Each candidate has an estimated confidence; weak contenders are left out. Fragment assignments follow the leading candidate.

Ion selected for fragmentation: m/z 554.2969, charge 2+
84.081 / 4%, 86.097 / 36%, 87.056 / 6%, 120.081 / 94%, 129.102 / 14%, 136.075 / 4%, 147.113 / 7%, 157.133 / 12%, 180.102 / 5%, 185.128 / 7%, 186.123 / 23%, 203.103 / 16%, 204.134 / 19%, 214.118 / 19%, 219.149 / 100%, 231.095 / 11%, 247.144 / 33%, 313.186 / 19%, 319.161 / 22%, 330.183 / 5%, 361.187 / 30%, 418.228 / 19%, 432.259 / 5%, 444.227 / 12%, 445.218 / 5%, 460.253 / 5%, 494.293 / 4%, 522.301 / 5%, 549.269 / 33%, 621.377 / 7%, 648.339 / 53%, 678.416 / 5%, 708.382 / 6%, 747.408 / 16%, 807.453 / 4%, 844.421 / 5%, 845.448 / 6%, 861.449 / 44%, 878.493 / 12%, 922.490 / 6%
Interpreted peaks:
147.113	y1
204.134	y2
319.161	y3
418.228	y4
549.269	y5
648.339	y6
747.408	y7
861.449	y8
247.144	b2
361.187	b3
460.253	b4
129.102	y1-H2O
186.123	y2-H2O
844.421	y8-NH3
219.149	a2
432.259	a4
214.118	internal VN
313.186	internal VNV
330.183	internal VVM
444.227	internal NVVM
84.081	imm. K-NH3
87.056	imm. N
120.081	imm. F
Match: FVNVVMVDGK - confident
PTMs: none; Chemical formula: C50H82N12O14S; Error: -0.2 ppm; Share of listed intensity explained: 79%; Backbone bonds with an ion: 8 of 9; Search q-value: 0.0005

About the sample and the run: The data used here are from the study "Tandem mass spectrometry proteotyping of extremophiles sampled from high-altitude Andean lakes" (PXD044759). Experimental condition: organism: unclassified Chromatiaceae bacterium; strain: isolate SS13; material: cells. Proteins were digested with trypsin. Data were collected on Q Exactive HF.